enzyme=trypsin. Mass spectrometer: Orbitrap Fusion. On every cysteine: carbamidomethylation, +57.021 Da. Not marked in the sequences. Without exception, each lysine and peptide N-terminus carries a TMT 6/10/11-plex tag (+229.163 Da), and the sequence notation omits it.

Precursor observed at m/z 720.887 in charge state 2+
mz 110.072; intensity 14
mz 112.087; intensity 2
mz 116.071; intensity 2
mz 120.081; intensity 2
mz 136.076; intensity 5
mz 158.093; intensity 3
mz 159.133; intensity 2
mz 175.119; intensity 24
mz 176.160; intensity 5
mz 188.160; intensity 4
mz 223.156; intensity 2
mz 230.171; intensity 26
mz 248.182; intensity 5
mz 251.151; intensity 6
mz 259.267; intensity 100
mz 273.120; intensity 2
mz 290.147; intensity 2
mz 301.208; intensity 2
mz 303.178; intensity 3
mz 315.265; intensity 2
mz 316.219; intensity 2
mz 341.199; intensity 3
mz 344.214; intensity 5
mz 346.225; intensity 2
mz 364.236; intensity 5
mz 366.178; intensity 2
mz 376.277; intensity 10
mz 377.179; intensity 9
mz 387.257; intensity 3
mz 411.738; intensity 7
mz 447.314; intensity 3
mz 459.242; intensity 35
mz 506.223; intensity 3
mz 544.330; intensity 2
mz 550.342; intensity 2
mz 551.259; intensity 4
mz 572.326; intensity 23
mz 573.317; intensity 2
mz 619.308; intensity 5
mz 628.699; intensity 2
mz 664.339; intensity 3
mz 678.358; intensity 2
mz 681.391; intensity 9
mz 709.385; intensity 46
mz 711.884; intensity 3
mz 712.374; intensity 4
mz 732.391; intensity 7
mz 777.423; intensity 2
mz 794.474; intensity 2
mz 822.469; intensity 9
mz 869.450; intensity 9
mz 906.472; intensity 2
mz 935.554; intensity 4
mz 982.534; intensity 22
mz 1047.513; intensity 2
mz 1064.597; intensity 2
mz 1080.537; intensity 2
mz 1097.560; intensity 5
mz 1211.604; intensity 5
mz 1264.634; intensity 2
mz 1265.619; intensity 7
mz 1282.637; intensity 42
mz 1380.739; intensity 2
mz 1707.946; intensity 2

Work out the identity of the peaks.
709.385 [b4] | 459.242 [b2] | 230.171 [intact tag] | 175.119 [y1] | 572.326 [b3] | 982.534 [y8] | 110.072 [immonium H] | 869.450 [y7] | 377.179 [y3] | 681.391 [a4] | 822.469 [b5] | 732.391 [y6] | 411.738 [b5^2+] | 251.151 [int(LH)] | 619.308 [y5] | 344.214 [b1] | 1097.560 [y9] | 364.236 [int(LHL)] | 935.554 [b6] | 712.374 [parent-17^2+] | 158.093 [y1-17] | 711.884 [parent-18^2+] | 506.223 [y4] | 223.156 [int(LH-28)] | 1064.597 [b7] | 794.474 [a5] | 316.219 [a1] | 544.330 [a3] | 273.120 [y2-17] | 290.147 [y2] | 112.087 [immonium R-17] | 1080.537 [y9-17] | 366.178 [int(DLH)]

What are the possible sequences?
NDLHLLESDR - secure, 99%